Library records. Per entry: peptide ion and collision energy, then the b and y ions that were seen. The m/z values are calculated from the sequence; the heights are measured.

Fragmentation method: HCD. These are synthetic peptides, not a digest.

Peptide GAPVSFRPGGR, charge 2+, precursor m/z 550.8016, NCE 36
129.066[0.060] "b2"
175.119[0.160] "y1"
226.119[0.190] "b3"
232.140[0.010] "y2"
271.662[0.020] "y5^2"
289.162[0.020] "y3"
325.187[0.030] "b4"
345.196[0.040] "y6^2"
386.215[0.390] "y4"
388.712[0.070] "y7^2"
412.219[0.020] "b5"
438.246[0.020] "y8^2"
486.772[1.000] "y9^2"
522.291[0.100] "y10^2"
689.384[0.020] "y6"
715.389[0.090] "b7"
776.416[0.090] "y7"
875.485[0.040] "y8"
926.484[0.060] "b10"
972.537[0.030] "y9"

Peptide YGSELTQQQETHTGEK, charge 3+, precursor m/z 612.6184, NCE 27
147.113[0.040] "y1"
221.092[0.260] "b2"
308.124[0.060] "b3"
333.177[0.040] "y3"
336.669[0.020] "y6^2"
434.225[0.080] "y4"
437.167[0.050] "b4"
465.220[0.020] "y8^2"
529.249[0.030] "y9^2"
550.251[0.040] "b5"
571.283[0.040] "y5"
593.278[0.080] "y10^2"
643.802[0.520] "y11^2"
672.331[0.080] "y6"
700.344[0.470] "y12^2"
764.866[0.230] "y13^2"
801.374[0.110] "y7"
808.382[0.680] "y14^2"
836.892[1.000] "y15^2"
929.432[0.110] "y8"
1057.491[0.100] "y9"
1185.549[0.050] "y10"
1286.597[0.050] "y11"

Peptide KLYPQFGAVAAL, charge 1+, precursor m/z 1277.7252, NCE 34
203.139[0.040] "y2"
242.186[0.170] "b2"
405.250[1.000] "b3"
502.302[0.110] "b4"
630.361[0.570] "b5"
648.372[0.160] "y7"
777.429[0.680] "b6"
834.451[0.380] "b7"
873.483[0.960] "y9"
905.488[0.990] "b8"
1004.556[0.790] "b9"
1036.546[0.110] "y10"
1075.594[0.470] "b10"
1146.631[0.350] "b11"

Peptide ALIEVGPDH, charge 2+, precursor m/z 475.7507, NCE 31
156.077[0.510] "y1"
185.128[0.560] "b2"
271.104[0.080] "y2"
298.213[0.100] "b3"
368.156[0.330] "y3"
425.178[1.000] "y4"
427.255[0.070] "b4"
524.246[0.790] "y5"
653.289[0.510] "y6"
766.373[0.470] "y7"

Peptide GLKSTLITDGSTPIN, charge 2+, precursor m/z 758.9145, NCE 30
133.061[0.080] "y1"
171.113[0.030] "b2"
246.145[0.070] "y2"
299.208[0.030] "b3"
343.198[1.000] "y3"
386.240[0.030] "b4"
444.245[0.080] "y4"
487.287[0.040] "b5"
493.779[0.020] "b10^2"
588.299[0.020] "y6"
600.372[0.150] "b6"
636.346[0.020] "b13^2"
692.888[0.010] "b14^2"
703.326[0.010] "y7"
713.456[0.250] "b7"
804.373[0.070] "y8"
814.503[0.060] "b8"
917.457[0.020] "y9"
929.530[0.070] "b9"
986.552[0.060] "b10"
1073.584[0.060] "b11"
1174.631[0.240] "b12"
1384.768[0.020] "b14"

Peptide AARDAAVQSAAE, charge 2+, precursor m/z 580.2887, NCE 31
143.081[0.057] "b2"
148.060[0.571] "y1"
219.098[1.000] "y2"
278.646[0.014] "b6^2"
290.135[0.100] "y3"
299.183[0.043] "b3"
328.180[0.129] "b7^2"
377.167[0.129] "y4"
392.209[0.457] "b8^2"
414.210[0.029] "b4"
435.725[0.557] "b9^2"
471.244[0.129] "b10^2"
485.247[0.071] "b5"
505.225[0.086] "y5"
506.762[0.057] "b11^2"
556.284[0.371] "b6"
604.294[0.014] "y6"
655.352[0.814] "b7"
783.411[0.529] "b8"
870.443[0.243] "b9"
941.480[0.600] "b10"
1012.517[0.157] "b11"

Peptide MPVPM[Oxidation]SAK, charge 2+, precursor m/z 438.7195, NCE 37
147.113[0.080] "y1"
218.150[0.040] "y2"
229.101[0.070] "b2"
275.139[0.050] "y5^2"
305.182[0.190] "y3"
328.169[0.140] "b3"
373.199[0.020] "y7^2"
452.217[0.070] "y4"
549.270[1.000] "y5"
648.339[0.090] "y6"
745.391[0.070] "y7"

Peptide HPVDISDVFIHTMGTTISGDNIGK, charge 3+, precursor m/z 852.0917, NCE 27
147.113[0.041] "y1"
204.134[0.122] "y2"
235.119[0.245] "b2"
317.218[0.041] "y3"
431.261[0.041] "y4"
562.298[0.041] "b5"
603.310[0.041] "y6"
630.822[0.102] "b11^2"
649.330[0.020] "b6"
681.346[0.163] "b12^2"
690.342[0.082] "y7"
716.348[0.102] "y14^2"
764.357[0.082] "b7"
775.377[0.041] "b14^2"
803.426[0.082] "y8"
846.425[1.000] "y16^2"
863.426[0.041] "b8"
895.959[0.041] "y17^2"
904.473[0.061] "y9"
976.483[0.020] "b18^2"
1005.521[0.041] "y10"
1010.494[0.082] "b9"
1053.530[0.061] "y20^2"
1062.543[0.163] "y11"
1111.044[0.143] "y21^2"
1119.528[0.061] "b21^2"
1123.578[0.122] "b10"
1160.578[0.122] "y22^2"
1176.070[0.041] "b22^2"
1193.583[0.122] "y12"
1209.104[0.122] "y23^2"
1294.631[0.143] "y13"
1431.690[0.061] "y14"

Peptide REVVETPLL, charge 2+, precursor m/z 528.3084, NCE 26
132.102[0.130] "y1"
245.186[0.040] "y2"
342.239[0.340] "y3"
357.693[0.110] "b6^2"
385.219[0.020] "b3"
406.219[0.130] "b7^2"
443.286[0.050] "y4"
462.761[0.030] "b8^2"
484.288[0.050] "b4"
613.330[0.140] "b5"
714.378[1.000] "b6"
811.431[0.040] "b7"
924.515[0.350] "b8"

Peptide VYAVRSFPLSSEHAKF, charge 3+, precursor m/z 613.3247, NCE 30
166.086[0.150] "y1"
251.642[0.020] "y4^2"
263.139[0.270] "b2"
294.181[0.150] "y2"
334.176[0.060] "b3"
359.680[0.030] "y6^2"
365.218[0.100] "y3"
403.196[0.060] "y7^2"
412.227[0.090] "b7^2"
460.753[0.090] "b8^2"
502.277[0.120] "y4"
508.264[0.160] "y9^2"
517.295[0.010] "b9^2"
560.811[0.010] "b10^2"
589.346[0.020] "b5"
631.320[0.040] "y5"
676.378[0.070] "b6"
703.365[0.030] "y12^2"
718.352[0.120] "y6"
737.378[0.040] "b13^2"
752.899[0.090] "y13^2"
772.896[0.030] "b14^2"
788.418[1.000] "y14^2"
805.384[0.380] "y7"
823.446[0.440] "b7"
836.944[0.060] "b15^2"
869.949[0.530] "y15^2"
918.468[0.090] "y8"
1015.521[0.100] "y9"
1033.583[0.040] "b9"
1120.615[0.010] "b10"
1336.690[0.020] "b12"

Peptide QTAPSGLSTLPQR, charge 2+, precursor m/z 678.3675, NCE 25
175.119[0.019] "y1"
230.114[0.302] "b2"
301.151[0.189] "b3"
400.230[0.415] "y3"
513.314[0.076] "y4"
528.296[0.679] "y10^2"
563.814[0.302] "y11^2"
614.362[0.094] "y5"
655.341[0.019] "b7"
701.394[0.340] "y6"
814.478[0.076] "y7"
871.500[0.132] "y8"
956.505[0.038] "b10"
958.532[0.094] "y9"
1055.584[1.000] "y10"
1126.621[0.245] "y11"
1227.669[0.019] "y12"

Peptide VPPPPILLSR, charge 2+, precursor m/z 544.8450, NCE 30
197.128[0.220] "b2"
294.181[0.020] "b3"
349.732[0.040] "y6^2"
398.258[0.320] "y7^2"
446.784[0.400] "y8^2"
495.311[0.730] "y9^2"
698.456[0.100] "y6"
795.509[0.250] "y7"
892.561[1.000] "y8"
989.614[0.020] "y9"

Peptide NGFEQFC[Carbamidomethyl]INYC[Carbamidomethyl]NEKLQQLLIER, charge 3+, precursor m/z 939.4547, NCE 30
172.072[0.350] "b2"
175.119[0.150] "y1"
304.162[0.190] "y2"
319.140[0.750] "b3"
417.246[0.190] "y3"
448.183[0.180] "b4"
530.330[0.160] "y4"
570.859[0.070] "y9^2"
576.241[0.080] "b5"
635.380[0.020] "y10^2"
643.414[0.140] "y5"
692.401[0.050] "y11^2"
723.310[0.070] "b6"
771.472[0.200] "y6"
772.417[0.250] "y12^2"
853.948[0.260] "y13^2"
883.340[0.030] "b7"
899.531[0.270] "y7"
910.970[0.710] "y14^2"
967.512[0.420] "y15^2"
996.424[0.020] "b8"
1012.615[0.310] "y8"
1047.527[1.000] "y16^2"
1121.061[0.910] "y17^2"
1140.710[0.130] "y9"
1185.091[0.330] "y18^2"
1249.612[0.500] "y19^2"
1269.753[0.060] "y10"
1273.531[0.020] "b10"
1323.146[0.030] "y20^2"
1351.657[0.030] "y21^2"
1383.795[0.080] "y11"
1543.826[0.130] "y12"
1706.889[0.050] "y13"
1820.932[0.050] "y14"